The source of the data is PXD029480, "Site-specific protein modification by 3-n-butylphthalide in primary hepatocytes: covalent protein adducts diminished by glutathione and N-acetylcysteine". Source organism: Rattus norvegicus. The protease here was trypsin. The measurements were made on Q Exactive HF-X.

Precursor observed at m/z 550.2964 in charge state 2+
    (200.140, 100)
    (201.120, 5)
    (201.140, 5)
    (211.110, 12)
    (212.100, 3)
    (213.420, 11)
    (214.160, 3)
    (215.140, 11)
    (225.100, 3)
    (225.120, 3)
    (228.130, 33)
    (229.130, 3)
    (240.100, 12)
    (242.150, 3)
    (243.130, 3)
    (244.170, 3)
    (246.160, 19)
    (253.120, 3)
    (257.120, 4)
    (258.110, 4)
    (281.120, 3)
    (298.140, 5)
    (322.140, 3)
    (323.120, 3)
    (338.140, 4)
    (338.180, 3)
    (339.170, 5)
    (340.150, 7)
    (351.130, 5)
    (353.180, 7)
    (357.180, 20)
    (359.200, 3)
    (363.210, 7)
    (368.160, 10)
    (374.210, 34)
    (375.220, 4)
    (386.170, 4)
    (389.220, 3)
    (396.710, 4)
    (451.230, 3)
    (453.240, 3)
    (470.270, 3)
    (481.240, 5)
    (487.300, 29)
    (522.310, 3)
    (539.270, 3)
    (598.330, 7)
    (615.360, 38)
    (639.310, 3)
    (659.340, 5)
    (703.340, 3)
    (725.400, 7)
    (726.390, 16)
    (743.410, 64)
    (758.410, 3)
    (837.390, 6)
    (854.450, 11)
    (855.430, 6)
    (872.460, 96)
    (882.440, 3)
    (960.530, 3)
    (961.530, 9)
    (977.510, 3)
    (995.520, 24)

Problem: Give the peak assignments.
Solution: 246.160: y2; 374.210: y3; 487.300: y4; 615.360: y5; 743.410: y6; 872.460: y7; 228.130: b2; 357.180: b3; 726.390: b6; 854.450: b7; 229.130: y2-NH3; 470.270: y4-NH3; 598.330: y5-NH3; 855.430: y7-NH3; 211.110: b2-NH3; 339.170: b3-H2O; 340.150: b3-NH3; 200.140: a2; 240.100: int(EQ-H2O); 242.150: int(QI); 258.110: int(EQ); 368.160: int(EQQ-H2O); 386.170: int(EQQ)

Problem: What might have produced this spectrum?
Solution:
1. NLEQQIQAR (0.99)